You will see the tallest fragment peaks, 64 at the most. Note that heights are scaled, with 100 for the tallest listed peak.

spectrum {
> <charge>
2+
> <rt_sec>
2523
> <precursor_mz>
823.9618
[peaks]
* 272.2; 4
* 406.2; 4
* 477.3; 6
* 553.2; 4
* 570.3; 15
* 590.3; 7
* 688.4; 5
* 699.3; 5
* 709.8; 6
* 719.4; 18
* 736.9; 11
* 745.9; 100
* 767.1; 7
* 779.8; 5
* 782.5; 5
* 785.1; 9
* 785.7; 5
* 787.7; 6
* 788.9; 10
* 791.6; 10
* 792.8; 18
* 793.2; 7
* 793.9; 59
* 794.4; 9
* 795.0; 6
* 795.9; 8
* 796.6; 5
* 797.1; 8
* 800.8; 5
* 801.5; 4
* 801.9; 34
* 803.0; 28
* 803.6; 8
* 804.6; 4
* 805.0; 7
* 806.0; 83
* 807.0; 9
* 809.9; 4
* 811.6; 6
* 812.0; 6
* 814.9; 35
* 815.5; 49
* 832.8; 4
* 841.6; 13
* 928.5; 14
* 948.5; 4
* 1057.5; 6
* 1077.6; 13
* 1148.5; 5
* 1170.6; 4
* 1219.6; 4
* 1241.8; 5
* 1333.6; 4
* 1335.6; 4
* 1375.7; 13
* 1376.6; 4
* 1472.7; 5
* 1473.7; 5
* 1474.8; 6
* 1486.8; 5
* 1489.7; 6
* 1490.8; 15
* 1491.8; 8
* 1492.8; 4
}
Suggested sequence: (+304.21)-TAIEQTEAARPR
Reliability: confident
Modifications: a TMTpro tag on the N-terminus
Formula: C63[13C]7H120N20[15N]2O23
Intensity explained: 25%
Measured neutral mass: 1645.909 Da
Order taken from the database: Q5-T6
Ions assigned: 272.2: y2, 406.2: b1, 477.3: b2, 553.2: y5-NH3, 570.3: y5, 590.3: b3, 699.3: y6, 719.4: b4, 736.9: b11²⁺, 782.5: y7-H2O, 814.9: precursor-H2O²⁺, 928.5: y8, 948.5: b6, 1057.5: y9, 1077.6: b7, 1148.5: b8, 1170.6: y10, 1219.6: b9, 1241.8: y11, 1375.7: b10, 1376.6: b10+i, 1472.7: b11, 1473.7: b11+i

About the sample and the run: The sample is from Streptomyces formicae. The sample: material: whole-cell biomass; medium: SFM agar; time: 5 days growth. Digestion: trypsin. Fragmentation: CID; instrument: Orbitrap Eclipse. MS2 resolution: low (0.5 m/z tolerance).